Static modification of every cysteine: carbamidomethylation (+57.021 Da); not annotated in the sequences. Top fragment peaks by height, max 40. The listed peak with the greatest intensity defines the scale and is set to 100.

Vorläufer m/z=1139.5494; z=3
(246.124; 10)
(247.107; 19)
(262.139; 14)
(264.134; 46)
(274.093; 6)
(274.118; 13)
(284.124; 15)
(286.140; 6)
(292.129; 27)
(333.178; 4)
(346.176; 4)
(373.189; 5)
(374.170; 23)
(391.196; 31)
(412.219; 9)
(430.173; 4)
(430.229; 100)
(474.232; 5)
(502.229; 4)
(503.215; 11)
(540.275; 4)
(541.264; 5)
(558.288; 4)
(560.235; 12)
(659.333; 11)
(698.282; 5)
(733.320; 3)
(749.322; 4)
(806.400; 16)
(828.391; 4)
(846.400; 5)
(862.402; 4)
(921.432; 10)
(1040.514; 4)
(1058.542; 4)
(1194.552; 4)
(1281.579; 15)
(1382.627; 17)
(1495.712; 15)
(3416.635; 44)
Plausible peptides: {"QYVEGSSIPVPTHYYSIITSCLDFTQPADK": "90%"}
Chemical formula: C154H230N36O50S
Theoretical neutral mass: 3415.6282 Da
Precursor error: -0.5 ppm
Matched intensity: 88%
Bonds covered: 13 of 29
Protein match: Autotaxin (ENPP2, Q13822)
Observed mass: 3415.626 Da
Order not shown by the fragments: Q1-Y2, E4-I17, C21-L22, D29-K30
Ion assignments:
430.229: y4
264.134: a2
3416.635: prec
391.196: b3
292.129: b2
374.170: b3-NH3
1382.627: y12
806.400: y7
1495.712: y13
1281.579: y11
284.124: int PAD
262.139: y2
274.118: b2-H2O
560.235: b5-NH3
503.215: b4-NH3
659.333: y6
921.432: y8
412.219: y4-H2O
286.140: int VEG
541.264: y5-NH3
846.400: b8-H2O
373.189: b3-H2O
474.232: int FTQP
502.229: b4-H2O
1194.552: y10
558.288: y5
540.275: y5-H2O
749.322: int PTHYYS
333.178: y3
733.320: b7-H2O

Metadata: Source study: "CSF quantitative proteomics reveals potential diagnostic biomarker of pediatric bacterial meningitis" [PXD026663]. Material from Homo sapiens was analysed. Label-free proteomics of cerebrospinal fluid from children with bacterial meningitis, viral meningitis and non-infected hospital controls. The aim is to find proteins that distinguish bacterial meningitis from the other groups as diagnostic biomarkers. The protease used was trypsin. Analysis was carried out on Q Exactive. Where isotope peaks gave a fragment's charge, it was converted to its singly charged m/z.